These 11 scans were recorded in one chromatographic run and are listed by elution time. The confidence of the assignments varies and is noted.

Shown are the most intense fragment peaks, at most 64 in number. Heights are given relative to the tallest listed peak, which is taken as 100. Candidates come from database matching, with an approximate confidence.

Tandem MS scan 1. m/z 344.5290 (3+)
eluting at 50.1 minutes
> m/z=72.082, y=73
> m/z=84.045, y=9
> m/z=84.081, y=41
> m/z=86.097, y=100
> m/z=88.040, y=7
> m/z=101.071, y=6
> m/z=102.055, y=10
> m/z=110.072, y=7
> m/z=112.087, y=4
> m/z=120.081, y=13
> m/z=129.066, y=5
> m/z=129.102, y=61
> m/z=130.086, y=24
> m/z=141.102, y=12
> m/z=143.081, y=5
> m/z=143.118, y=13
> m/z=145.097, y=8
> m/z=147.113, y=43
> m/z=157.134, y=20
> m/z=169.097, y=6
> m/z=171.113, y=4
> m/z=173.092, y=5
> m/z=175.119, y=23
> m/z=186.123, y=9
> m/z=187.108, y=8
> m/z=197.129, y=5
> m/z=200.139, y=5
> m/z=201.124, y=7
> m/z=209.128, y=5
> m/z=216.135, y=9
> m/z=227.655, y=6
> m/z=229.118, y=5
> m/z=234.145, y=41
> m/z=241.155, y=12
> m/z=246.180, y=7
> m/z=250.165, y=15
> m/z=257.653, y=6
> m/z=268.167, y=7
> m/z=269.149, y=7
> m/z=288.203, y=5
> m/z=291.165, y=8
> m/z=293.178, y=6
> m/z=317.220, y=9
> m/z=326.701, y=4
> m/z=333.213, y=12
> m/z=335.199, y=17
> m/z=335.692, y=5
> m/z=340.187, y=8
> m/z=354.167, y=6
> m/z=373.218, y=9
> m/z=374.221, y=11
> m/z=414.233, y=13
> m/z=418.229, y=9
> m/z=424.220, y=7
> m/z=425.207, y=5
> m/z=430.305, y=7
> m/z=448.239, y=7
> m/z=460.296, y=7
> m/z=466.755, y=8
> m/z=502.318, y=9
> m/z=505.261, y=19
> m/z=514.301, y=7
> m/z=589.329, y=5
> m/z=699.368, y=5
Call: [Carbamidomethyl]-VKELGDVSK, about even, 55%; VK[Carbamidomethyl]ELGDVSK, less likely, 15%; VKE[Carbamidomethyl]LGDVSK, less likely, 5%
Localization is not certain.
Marked peaks (best match):
72.082	imm. V
84.045	imm. E-18
84.081	imm. K-17
86.097	imm. L/I
88.040	imm. D
102.055	imm. E
129.102	a1
130.086	y1-17
143.118	LG-28 internal
147.113	y1
169.097	VS-18 internal
171.113	LG internal
187.108	VS internal
216.135	y2-18
234.145	y2
268.167	b2-17
333.213	y3
414.233	b3
448.239	y4
505.261	y5
699.368	b6

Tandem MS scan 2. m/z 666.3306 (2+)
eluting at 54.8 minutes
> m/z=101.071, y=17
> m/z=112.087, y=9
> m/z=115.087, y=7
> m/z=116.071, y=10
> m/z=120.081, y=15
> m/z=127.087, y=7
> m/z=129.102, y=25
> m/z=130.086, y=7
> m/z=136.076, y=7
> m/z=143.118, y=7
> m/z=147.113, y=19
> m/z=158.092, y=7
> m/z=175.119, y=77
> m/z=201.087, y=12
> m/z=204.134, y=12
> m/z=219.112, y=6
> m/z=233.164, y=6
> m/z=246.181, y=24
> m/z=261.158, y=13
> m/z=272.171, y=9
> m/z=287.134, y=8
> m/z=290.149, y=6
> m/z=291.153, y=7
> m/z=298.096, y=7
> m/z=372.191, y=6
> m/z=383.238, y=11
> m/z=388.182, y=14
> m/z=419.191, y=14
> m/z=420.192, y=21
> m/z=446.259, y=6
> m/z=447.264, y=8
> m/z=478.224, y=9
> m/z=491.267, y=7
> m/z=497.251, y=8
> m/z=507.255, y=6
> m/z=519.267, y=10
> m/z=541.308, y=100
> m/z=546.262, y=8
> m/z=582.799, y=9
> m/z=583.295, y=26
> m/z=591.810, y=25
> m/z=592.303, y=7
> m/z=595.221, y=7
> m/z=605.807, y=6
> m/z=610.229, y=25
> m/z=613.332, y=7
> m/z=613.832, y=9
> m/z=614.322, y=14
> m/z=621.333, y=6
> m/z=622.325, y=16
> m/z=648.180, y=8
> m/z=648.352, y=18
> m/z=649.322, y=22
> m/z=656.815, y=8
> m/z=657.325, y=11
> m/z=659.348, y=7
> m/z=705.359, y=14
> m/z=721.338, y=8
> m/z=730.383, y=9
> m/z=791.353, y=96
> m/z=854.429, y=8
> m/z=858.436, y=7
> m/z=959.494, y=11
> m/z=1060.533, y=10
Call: [Carbamidomethyl]-RLVDPSESSER, less likely, 30%; RLVD[Carbamidomethyl]PSESSER, less likely, 5%
Localization is not certain.
Marked peaks (best match):
112.087	imm. R-17
158.092	y1-17
175.119	y1
287.134	y2-17
478.224	y4
541.308	b4
621.333	b5-17
657.325	p-18^2
791.353	y7
854.429	b7

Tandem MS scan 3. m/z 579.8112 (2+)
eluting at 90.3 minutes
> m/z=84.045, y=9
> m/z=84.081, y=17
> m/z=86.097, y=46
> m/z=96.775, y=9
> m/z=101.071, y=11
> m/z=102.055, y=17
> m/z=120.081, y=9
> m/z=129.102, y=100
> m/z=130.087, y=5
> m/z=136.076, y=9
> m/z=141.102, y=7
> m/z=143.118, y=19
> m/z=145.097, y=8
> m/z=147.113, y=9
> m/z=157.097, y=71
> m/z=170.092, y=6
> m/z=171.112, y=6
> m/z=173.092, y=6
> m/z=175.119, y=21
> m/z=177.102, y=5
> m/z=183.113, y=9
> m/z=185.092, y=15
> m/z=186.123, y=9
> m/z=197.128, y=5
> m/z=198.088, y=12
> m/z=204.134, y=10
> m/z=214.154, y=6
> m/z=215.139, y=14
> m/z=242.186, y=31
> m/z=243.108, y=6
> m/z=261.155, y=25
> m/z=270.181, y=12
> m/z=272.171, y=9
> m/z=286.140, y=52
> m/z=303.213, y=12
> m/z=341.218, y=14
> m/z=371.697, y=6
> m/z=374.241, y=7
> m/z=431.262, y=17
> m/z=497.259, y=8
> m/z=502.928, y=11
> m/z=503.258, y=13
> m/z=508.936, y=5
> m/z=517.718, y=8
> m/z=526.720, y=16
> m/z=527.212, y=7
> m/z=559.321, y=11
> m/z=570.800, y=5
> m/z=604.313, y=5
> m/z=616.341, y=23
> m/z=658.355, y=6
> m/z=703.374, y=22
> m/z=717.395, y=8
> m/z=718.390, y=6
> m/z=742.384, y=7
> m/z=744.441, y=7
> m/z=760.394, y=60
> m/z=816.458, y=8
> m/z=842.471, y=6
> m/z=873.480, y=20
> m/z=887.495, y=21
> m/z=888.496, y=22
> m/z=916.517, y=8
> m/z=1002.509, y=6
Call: unidentified

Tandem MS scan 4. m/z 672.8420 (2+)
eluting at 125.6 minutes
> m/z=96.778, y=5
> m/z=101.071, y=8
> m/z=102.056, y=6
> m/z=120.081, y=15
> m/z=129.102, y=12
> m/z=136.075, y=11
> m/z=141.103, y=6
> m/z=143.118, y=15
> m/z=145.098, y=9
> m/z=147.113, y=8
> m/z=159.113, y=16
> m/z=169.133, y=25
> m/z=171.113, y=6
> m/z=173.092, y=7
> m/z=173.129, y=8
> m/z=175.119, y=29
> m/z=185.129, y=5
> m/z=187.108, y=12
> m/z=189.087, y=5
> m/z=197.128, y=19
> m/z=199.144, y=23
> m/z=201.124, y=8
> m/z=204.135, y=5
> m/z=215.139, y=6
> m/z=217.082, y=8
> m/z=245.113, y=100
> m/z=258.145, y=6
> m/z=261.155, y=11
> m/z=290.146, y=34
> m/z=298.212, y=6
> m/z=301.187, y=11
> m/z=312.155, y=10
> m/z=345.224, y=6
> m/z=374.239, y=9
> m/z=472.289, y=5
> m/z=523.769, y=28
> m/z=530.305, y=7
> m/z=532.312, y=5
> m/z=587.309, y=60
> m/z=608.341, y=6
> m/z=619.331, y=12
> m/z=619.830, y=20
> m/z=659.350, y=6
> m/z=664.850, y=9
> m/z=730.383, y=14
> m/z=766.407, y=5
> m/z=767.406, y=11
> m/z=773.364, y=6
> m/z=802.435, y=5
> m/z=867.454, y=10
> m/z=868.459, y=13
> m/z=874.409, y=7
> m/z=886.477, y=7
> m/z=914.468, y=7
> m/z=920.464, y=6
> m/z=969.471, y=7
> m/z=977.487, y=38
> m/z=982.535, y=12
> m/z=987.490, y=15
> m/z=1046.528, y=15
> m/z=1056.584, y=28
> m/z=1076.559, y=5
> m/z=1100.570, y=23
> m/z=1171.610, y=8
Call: SVAYTNHTLLPE, almost certain, 99%
Marked peaks:
102.056	imm. E
136.075	imm. Y
159.113	a2
187.108	b2
245.113	y2
258.145	b3
773.364	b7
874.409	b8
969.471	b9-18
987.490	b9
1100.570	b10

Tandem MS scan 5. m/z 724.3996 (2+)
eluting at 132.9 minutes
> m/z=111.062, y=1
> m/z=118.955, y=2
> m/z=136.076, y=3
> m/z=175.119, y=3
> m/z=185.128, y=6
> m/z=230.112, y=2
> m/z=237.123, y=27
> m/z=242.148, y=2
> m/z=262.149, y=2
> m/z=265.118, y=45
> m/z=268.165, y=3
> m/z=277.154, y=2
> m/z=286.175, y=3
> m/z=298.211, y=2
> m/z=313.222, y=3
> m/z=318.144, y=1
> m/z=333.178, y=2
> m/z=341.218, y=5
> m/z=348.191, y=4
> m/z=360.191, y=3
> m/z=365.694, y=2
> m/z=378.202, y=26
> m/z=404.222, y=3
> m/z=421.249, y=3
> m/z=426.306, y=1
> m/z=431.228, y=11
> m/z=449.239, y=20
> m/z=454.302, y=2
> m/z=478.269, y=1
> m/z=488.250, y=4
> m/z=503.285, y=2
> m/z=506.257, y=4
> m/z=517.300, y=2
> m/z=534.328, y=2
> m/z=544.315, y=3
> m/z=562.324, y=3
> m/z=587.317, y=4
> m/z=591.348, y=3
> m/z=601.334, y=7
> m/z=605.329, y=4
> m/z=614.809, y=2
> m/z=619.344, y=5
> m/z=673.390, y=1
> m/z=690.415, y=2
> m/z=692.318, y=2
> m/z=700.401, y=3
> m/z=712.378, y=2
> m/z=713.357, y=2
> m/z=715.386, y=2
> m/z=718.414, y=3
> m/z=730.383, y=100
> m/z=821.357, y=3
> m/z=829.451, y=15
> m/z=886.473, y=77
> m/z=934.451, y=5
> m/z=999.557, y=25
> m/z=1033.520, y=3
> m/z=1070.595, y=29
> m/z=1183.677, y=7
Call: TYIALGVPTQSAAR, almost certain, 99%
Marked peaks:
136.076	imm. Y
175.119	y1
185.128	IA internal
230.112	TQ internal
237.123	a2
242.148	ALG internal
265.118	b2
277.154	YI internal
298.211	IAL internal
341.218	ALGV internal
348.191	YIA internal
360.191	b3-18
365.694	y7^2
378.202	b3
404.222	y4
431.228	b4-18
449.239	b4
534.328	a5
544.315	b5-18
562.324	b5
591.348	a6
601.334	b6-18
619.344	b6
690.415	a7
700.401	b7-18
712.378	y7-18
713.357	y7-17
715.386	p-18^2
718.414	b7
730.383	y7
829.451	y8
886.473	y9
999.557	y10
1070.595	y11
1183.677	y12

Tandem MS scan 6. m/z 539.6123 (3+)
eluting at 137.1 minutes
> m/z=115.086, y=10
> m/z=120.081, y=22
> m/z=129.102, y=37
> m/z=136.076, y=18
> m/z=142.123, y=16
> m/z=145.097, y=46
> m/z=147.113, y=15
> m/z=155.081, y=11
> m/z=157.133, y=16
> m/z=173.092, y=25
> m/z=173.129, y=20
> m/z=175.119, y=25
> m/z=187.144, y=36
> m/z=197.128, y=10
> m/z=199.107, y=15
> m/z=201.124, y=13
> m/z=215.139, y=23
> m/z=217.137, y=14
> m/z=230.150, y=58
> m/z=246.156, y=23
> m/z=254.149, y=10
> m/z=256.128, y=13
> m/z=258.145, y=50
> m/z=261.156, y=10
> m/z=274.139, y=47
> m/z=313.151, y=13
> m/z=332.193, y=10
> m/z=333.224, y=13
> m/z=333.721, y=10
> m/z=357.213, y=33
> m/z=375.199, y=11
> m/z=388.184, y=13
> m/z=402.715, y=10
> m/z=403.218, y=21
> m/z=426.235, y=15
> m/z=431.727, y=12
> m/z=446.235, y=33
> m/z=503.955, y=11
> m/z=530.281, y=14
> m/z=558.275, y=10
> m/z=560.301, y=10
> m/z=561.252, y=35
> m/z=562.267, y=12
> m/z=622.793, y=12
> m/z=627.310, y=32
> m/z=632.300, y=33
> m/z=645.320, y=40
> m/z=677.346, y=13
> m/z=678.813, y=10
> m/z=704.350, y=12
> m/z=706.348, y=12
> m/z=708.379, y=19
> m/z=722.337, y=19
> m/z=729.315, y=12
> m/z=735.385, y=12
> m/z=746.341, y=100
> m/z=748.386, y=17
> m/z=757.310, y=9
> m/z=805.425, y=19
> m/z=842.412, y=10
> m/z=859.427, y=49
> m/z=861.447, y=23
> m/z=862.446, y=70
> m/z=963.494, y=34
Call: [Carbamidomethyl]-SIVSNSIINADAEAR, more likely than not, 70%
Marked peaks:
173.129	SI-28 internal
175.119	y1
201.124	SI internal
230.150	a2
246.156	y2
258.145	b2
357.213	b3
375.199	y3
388.184	VSNS internal
426.235	b4-18
446.235	y4
627.310	b6-18
632.300	y6
645.320	b6
729.315	y7-17
746.341	y7
859.427	y8

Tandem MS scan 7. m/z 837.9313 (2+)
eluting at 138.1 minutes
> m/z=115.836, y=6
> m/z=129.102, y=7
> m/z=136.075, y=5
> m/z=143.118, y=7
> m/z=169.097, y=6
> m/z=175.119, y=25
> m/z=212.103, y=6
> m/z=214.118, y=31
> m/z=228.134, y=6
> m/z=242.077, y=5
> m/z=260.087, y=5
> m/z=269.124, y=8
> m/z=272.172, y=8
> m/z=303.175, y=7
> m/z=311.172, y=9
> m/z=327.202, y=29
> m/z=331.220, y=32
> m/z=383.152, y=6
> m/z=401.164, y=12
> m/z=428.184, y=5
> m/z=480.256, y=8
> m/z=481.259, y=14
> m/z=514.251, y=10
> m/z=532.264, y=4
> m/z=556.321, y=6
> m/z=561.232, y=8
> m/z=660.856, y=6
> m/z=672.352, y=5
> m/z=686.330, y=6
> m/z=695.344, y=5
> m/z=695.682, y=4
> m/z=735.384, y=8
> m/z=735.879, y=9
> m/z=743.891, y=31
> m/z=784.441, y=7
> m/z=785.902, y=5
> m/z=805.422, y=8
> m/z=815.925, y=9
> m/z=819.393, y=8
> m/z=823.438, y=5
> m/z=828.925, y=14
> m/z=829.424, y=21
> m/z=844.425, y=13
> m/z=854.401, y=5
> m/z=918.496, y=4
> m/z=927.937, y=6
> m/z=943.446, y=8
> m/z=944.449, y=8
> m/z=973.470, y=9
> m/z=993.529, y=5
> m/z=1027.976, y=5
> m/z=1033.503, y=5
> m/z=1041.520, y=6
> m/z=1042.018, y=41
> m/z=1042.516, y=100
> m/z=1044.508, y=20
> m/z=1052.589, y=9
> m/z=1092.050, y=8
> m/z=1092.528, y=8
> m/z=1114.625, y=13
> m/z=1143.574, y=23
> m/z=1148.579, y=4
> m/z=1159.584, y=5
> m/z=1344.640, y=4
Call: [Carbamidomethyl]-LGM[Oxidation]ADPVLSLSGASQR, less likely, 35%
Marked peaks:
143.118	a1
175.119	y1
228.134	b2
303.175	y2
311.172	b3-64
561.232	b5
805.422	y8
828.925	p-18^2
829.424	p-17^2
918.496	y9
1114.625	y11

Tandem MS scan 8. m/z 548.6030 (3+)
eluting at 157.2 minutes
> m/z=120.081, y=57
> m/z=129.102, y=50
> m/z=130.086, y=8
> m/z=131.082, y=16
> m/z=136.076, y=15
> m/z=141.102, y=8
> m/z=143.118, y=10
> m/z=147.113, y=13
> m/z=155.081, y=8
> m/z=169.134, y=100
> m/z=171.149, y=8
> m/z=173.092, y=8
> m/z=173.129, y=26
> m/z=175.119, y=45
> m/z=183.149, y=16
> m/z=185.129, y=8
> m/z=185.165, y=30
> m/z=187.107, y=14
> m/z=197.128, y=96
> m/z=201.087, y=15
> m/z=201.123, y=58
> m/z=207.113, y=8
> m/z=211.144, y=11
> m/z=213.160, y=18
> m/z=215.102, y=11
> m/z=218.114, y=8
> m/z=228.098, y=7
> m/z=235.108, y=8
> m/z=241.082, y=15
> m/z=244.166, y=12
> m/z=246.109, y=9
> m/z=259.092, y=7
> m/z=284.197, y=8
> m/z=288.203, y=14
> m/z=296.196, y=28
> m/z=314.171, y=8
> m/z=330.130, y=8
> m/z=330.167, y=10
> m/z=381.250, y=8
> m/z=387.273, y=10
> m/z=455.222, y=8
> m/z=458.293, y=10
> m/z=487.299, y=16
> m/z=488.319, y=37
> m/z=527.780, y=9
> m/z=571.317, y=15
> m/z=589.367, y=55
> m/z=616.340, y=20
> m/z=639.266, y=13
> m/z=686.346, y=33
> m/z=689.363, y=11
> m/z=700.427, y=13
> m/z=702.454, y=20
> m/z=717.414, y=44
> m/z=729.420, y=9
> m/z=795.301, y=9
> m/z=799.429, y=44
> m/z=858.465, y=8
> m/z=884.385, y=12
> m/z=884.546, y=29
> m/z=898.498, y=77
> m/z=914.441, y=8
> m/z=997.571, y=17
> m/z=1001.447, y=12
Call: [Carbamidomethyl]-TSFTGEDM[Oxidation]LTTVLR, more likely than not, 70%
Marked peaks:
120.081	imm. F
131.082	a1
175.119	y1
218.114	a2
228.098	b2-18
246.109	b2
288.203	y2
387.273	y3
488.319	y4
589.367	y5
702.454	y6

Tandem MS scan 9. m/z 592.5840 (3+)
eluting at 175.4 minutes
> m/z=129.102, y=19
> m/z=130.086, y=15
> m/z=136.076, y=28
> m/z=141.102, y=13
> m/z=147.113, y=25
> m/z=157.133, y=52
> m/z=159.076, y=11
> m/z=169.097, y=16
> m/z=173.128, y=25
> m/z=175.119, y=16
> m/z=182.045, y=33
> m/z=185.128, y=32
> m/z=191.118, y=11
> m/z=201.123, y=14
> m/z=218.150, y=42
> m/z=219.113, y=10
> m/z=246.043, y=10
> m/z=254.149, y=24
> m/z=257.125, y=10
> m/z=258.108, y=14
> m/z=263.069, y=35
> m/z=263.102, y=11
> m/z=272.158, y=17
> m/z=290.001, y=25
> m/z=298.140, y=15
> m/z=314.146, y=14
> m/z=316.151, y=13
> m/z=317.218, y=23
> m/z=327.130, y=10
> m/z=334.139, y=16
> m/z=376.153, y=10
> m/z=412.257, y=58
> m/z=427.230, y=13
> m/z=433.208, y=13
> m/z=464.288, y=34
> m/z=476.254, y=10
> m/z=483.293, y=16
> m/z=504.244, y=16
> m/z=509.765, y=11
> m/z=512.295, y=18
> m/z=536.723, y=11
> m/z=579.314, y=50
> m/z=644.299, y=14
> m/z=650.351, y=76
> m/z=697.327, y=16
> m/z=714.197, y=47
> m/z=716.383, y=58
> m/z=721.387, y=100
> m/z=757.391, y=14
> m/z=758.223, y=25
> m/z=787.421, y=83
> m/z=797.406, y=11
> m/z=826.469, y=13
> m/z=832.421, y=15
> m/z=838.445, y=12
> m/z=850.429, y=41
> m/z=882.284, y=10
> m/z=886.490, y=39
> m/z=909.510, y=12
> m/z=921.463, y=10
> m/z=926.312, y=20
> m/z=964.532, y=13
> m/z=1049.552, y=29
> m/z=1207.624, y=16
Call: DM[Oxidation]LLTDPAEAADFVAK with an iron(III) ion in place of three protons (+52.911 Da) (unlocalised), highly likely, 90%
Marked peaks:
129.102	y1-18
130.086	y1-17
147.113	y1
201.123	y2-17
218.150	y2
258.108	AAD internal
263.069	b2
298.140	PAE internal
317.218	y3
334.139	ADF internal
376.153	b3
433.208	ADFV internal
464.288	y4
509.765	y10^2
579.314	y5
650.351	y6
721.387	y7
758.223	b6
832.421	y8-18
850.429	y8
921.463	y9
926.312	b8

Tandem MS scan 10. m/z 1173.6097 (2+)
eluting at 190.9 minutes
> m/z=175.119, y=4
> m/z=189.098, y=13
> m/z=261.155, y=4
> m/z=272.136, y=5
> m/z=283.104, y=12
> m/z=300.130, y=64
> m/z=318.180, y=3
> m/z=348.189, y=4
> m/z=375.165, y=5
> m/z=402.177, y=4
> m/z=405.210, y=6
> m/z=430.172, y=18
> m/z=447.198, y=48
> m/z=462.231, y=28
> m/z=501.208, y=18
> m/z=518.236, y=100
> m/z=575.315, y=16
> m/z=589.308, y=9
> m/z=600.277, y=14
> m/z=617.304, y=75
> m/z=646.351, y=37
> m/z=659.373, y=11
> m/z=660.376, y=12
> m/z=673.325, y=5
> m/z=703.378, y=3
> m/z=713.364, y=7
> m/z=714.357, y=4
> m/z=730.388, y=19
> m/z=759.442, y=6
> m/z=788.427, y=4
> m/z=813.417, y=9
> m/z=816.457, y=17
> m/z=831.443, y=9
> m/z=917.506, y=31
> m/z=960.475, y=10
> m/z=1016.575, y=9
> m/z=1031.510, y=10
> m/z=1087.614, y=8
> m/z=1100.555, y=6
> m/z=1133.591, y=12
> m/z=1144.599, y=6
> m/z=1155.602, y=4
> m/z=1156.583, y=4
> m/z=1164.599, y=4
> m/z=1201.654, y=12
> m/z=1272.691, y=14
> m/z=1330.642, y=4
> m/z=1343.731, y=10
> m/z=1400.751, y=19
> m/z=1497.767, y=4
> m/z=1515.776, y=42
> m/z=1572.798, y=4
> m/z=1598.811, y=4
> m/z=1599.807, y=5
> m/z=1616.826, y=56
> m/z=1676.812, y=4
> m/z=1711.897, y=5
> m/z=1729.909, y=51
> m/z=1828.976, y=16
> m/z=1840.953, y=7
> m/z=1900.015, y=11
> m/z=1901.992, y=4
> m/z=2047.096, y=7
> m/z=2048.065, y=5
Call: NQFAVLTNGT[Formyl]ANAVTGIALGGSNK, about even, 45%; [Formyl]-NQFAVLTNGTANAVTGIALGGSNK, less likely, 35%
Localization is not certain.
Marked peaks (best match):
261.155	y2
318.180	FAV internal
348.189	y3
405.210	y4
462.231	y5
575.315	y6
646.351	y7
759.442	y8
816.457	y9
917.506	y10
1016.575	y11
1087.614	y12
1164.599	p-18^2
1201.654	y13
1272.691	y14
1330.642	b13
1572.798	y17

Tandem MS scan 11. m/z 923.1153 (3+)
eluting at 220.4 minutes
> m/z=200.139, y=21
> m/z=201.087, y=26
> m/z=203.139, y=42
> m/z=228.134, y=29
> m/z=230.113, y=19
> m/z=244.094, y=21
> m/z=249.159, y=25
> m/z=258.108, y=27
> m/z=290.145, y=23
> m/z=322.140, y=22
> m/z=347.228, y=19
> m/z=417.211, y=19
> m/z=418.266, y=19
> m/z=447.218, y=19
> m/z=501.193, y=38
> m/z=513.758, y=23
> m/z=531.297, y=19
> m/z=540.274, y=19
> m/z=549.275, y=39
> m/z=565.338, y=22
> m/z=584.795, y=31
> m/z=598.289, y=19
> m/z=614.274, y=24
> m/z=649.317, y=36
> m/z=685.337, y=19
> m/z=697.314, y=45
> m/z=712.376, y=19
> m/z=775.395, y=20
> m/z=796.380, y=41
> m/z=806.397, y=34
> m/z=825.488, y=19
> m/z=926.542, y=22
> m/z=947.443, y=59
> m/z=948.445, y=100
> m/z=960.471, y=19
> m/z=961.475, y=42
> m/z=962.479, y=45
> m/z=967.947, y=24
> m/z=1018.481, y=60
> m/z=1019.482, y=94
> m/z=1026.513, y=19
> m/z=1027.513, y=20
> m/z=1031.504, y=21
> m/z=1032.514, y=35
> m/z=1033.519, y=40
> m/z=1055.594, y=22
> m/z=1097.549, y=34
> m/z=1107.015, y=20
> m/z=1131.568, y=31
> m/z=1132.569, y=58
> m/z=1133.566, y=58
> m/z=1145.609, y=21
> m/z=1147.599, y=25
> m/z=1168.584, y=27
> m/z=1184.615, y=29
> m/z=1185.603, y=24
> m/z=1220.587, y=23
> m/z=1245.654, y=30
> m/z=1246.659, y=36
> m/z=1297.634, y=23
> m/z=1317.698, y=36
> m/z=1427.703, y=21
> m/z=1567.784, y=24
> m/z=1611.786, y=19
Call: [Carbamidomethyl]-AEQDITVLDNPSNEEETFLFASIK, about even, 55%; AE[Carbamidomethyl]QDITVLDNPSNEEETFLFASIK, less likely, 10%; AEQD[Carbamidomethyl]ITVLDNPSNEEETFLFASIK, less likely, 10%
Localization is not certain.
Marked peaks (best match):
230.113	a2
258.108	b2
347.228	y3
418.266	y4
501.193	b4
565.338	y5
614.274	b5
697.314	b6-18
796.380	b7-18
806.397	y14^2
825.488	y7
926.542	y8
1184.615	y10
1427.703	y12
1611.786	y14

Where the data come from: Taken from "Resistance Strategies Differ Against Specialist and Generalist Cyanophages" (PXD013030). Conditions of this sample: organism: Synechococcus; treatment: cyanophage infection. Protein digestion was performed with trypsin. The fragmentation method was HCD, and the measurements were made on Q Exactive.